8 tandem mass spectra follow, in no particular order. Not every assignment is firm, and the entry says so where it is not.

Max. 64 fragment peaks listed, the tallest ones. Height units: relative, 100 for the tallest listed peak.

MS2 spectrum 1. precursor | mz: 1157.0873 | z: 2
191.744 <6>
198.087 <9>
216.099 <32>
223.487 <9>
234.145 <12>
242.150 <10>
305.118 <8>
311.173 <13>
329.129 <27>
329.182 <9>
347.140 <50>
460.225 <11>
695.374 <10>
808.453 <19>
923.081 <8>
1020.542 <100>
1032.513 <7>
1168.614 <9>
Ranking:
- MSQISQIQDLFPDLGSGFISK at M+2 (90%)
Molecular formula: C103H163N25O33S
Identified fragments: 198.087 internal SQ-H2O; 216.099 internal SQ; 234.145 y2; 242.150 internal QI; 311.173 internal SQI-H2O; 329.129 b3-H2O; 329.182 internal SQI; 347.140 b3; 460.225 b4; 695.374 y7; 808.453 y8; 1020.542 y10

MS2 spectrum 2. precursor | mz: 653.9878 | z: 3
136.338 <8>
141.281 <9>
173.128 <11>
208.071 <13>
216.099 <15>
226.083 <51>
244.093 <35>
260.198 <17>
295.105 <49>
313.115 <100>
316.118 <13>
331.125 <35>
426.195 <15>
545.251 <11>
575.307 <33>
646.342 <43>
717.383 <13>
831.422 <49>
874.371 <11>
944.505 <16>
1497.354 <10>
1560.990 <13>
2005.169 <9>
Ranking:
- [Formyl]-SQSLTNDELLNAAGEELK (90%)
Molecular formula: C81H134N22O34
Error: -0.9 ppm
Identified fragments: 216.099 a2; 226.083 b2-H2O; 244.093 b2; 260.198 y2; 313.115 b3-H2O; 331.125 b3; 426.195 b4-H2O; 545.251 b5; 575.307 y5; 646.342 y6; 717.383 y7; 831.422 y8; 944.505 y9

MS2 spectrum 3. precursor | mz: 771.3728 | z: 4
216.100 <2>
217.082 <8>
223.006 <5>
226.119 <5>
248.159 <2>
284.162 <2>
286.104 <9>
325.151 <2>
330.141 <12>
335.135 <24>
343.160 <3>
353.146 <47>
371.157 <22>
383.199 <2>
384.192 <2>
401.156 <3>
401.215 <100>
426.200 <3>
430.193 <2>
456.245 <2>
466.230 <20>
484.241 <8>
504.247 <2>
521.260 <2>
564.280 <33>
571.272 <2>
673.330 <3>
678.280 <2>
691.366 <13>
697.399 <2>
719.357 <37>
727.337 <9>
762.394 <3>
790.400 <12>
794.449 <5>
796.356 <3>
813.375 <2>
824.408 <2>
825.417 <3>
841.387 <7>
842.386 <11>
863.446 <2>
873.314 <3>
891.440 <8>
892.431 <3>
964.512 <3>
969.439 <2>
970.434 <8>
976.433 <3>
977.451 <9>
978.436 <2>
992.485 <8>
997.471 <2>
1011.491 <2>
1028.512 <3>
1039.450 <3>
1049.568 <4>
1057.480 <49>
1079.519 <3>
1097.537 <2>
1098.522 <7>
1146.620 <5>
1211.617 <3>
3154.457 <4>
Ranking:
- KEGDDKPQVFENIVSESTSTTAPTS[Formyl]SATK (15%)
- KEGDDKPQVFENIVSESTSTTAPTSS[Formyl]ATK (15%)
- something else (70%)
Identified fragments for the leading candidate: 248.159 y2; 430.193 b4; 521.260 y5; 719.357 y7; 790.400 y8; 891.440 y9; 992.485 y10; 1079.519 y11

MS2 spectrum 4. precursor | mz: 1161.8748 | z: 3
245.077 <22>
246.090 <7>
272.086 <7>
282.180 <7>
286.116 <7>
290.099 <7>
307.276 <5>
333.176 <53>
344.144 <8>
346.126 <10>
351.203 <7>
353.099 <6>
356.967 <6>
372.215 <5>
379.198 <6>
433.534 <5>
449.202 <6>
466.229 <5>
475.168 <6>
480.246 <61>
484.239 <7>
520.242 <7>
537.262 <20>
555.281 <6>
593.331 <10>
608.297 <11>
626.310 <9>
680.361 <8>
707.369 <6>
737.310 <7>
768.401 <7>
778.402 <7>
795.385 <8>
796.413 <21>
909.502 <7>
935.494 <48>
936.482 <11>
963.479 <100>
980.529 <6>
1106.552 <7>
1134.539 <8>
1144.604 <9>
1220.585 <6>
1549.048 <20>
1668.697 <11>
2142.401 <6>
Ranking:
- ASEGPLAGILAYTEDEVVSSDMNGNPAS[Formyl]SIFDAK (30%)
- something else (70%)
Identified fragments: 245.077 internal ED; 246.090 internal MN; 272.086 internal SSD-H2O; 282.180 internal PLA; 286.116 internal NGN; 290.099 internal SSD; 333.176 y3; 344.144 internal DEV; 346.126 internal TED; 475.168 internal TEDE; 480.246 y4; 484.239 internal PAS[Formyl]SI; 537.262 b6-H2O; 555.281 b6; 593.331 y5; 608.297 b7-H2O; 626.310 b7; 680.361 y6; 778.402 b9-H2O; 795.385 y7; 796.413 b9; 909.502 b10; 963.479 y9; 980.529 b11; 1134.539 y11; 1668.697 y16

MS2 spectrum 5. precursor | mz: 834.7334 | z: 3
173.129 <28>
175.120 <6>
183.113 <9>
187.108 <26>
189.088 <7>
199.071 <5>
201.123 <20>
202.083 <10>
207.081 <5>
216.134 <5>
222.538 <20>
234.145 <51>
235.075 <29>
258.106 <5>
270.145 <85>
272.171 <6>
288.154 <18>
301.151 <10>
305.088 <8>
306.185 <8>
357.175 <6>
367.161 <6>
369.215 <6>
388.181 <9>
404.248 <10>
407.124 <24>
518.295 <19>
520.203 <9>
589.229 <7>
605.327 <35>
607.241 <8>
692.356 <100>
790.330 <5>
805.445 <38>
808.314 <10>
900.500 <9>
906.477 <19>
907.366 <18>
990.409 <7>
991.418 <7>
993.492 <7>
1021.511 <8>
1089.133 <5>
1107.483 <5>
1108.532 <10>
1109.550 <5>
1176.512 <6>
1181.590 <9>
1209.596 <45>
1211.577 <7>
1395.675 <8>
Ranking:
- M[Oxidation]SGDLSSNVTVSVTSS[Formyl]TISSNVASK (80%)
- M[Oxidation]SGDLSSNVTVSVTS[Formyl]STISSNVASK (5%)
- something else (15%)
Identified fragments for the leading candidate: 173.129 internal LS-CO; 183.113 internal LS-H2O; 187.108 internal VS; 189.088 internal TS; 201.123 internal LS; 202.083 internal SN; 207.081 a2; 216.134 y2-H2O; 234.145 y2; 235.075 b2; 288.154 y3-NH3; 301.151 internal SNV; 388.181 internal SSNV; 404.248 y4; 407.124 b4; 518.295 y5; 520.203 b5; 589.229 b6-H2O; 605.327 y6; 607.241 b6; 692.356 y7; 805.445 y8; 808.314 b8; 906.477 y9; 907.366 b9; 990.409 b10-H2O; 991.418 b10-NH3; 1021.511 y10; 1107.483 b11; 1108.532 y11; 1176.512 b12-H2O; 1209.596 y12; 1395.675 y14

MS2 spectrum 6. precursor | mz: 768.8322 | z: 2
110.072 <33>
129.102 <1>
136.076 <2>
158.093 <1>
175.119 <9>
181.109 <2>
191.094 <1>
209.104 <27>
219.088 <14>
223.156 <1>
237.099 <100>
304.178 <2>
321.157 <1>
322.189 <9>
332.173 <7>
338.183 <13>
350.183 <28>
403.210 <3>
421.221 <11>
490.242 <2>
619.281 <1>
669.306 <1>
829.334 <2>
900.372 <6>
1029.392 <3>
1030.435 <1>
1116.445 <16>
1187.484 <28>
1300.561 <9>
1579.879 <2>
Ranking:
- [Formyl]-AHIASEAC[Carbamidomethyl]MAEYR (90%)
Molecular formula: C63H97N19O22S2
Error: +0.1 ppm
Identified fragments: 110.072 imm H; 136.076 imm Y; 158.093 y1-NH3; 175.119 y1; 209.104 a2; 219.088 b2-H2O; 237.099 b2; 321.157 y2-NH3; 322.189 a3; 332.173 b3-H2O; 338.183 y2; 350.183 b3; 403.210 b4-H2O; 421.221 b4; 490.242 b5-H2O; 619.281 b6-H2O; 669.306 y5; 829.334 y6; 900.372 y7; 1116.445 y9; 1187.484 y10; 1300.561 y11

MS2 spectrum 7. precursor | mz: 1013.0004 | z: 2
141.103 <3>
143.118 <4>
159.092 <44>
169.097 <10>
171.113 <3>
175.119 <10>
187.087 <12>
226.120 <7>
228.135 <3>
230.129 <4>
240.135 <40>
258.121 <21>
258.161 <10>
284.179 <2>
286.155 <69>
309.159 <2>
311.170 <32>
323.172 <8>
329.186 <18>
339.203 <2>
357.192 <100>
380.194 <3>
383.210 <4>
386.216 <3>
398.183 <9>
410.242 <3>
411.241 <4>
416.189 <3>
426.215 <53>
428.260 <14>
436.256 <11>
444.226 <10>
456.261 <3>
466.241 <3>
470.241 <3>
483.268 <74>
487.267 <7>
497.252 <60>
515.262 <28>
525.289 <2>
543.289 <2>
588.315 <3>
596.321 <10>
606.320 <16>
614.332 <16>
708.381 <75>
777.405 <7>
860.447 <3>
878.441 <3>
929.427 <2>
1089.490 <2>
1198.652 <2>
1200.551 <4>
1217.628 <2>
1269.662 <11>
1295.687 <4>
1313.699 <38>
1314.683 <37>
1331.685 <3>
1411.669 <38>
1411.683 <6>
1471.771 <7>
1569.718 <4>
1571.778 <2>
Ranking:
- VWAVSAPPQLTS[Phospho]PQPGPGR (95%)
- VWAVSAPPQLT[Phospho]SPQPGPGR (5%)
Molecular formula: C88H138N25O28P
Error: -0.9 ppm
Identified fragments for the leading candidate: 141.103 internal AP-CO; 143.118 internal AV-CO; 159.092 imm W; 169.097 internal AP; 171.113 internal AV; 175.119 y1; 226.120 internal PQ; 258.161 a2; 286.155 b2; 309.159 internal PGPG; 323.172 internal PPQ; 339.203 internal PQL; 357.192 b3; 380.194 internal PQPG; 386.216 y4; 436.256 internal PPQL; 444.226 internal WAVS; 456.261 b4; 466.241 y5-NH3; 483.268 y5; 525.289 b5-H2O; 543.289 b5; 596.321 b6-H2O; 614.332 b6; 708.381 y7; 777.405 y8-H3PO4; 878.441 y9-H3PO4; 1200.551 y11-NH3; 1313.699 y13-H3PO4; 1411.669 y13; 1471.771 y15-H3PO4

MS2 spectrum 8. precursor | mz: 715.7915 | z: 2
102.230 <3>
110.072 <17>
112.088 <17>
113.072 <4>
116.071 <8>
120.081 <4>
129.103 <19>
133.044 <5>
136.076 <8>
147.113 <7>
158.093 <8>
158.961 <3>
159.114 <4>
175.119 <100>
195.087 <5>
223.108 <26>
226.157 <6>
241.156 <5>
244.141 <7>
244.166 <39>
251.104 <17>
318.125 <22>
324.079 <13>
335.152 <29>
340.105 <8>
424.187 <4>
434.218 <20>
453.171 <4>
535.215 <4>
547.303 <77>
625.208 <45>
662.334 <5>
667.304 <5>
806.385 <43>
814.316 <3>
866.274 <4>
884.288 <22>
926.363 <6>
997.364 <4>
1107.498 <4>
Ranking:
- EGDSVDGSDLVC[Carbamidomethyl]R + a sodium ion in place of a proton (+21.982 Da) (site open) (90%)
Identified fragments: 112.088 imm R-NH3; 133.044 imm C(cam); 158.093 y1-NH3; 175.119 y1; 318.125 y2-NH3; 324.079 b3; 335.152 y2; 434.218 y3; 547.303 y4; 625.208 b6; 662.334 y5; 806.385 y7; 866.274 b9-H2O; 884.288 b9; 997.364 b10; 1107.498 y10

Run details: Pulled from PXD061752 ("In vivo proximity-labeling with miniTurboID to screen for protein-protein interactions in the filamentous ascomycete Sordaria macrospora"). This sample is of Sordaria macrospora origin. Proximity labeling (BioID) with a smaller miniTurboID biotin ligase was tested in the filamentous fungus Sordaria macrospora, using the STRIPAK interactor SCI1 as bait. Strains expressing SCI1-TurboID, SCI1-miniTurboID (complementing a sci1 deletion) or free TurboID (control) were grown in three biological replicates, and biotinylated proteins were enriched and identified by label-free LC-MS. The digest was prepared with trypsin. Which instrument? Q Exactive HF. Multiply charged fragments may be listed at their singly charged m/z, since the data were charge-deconvoluted.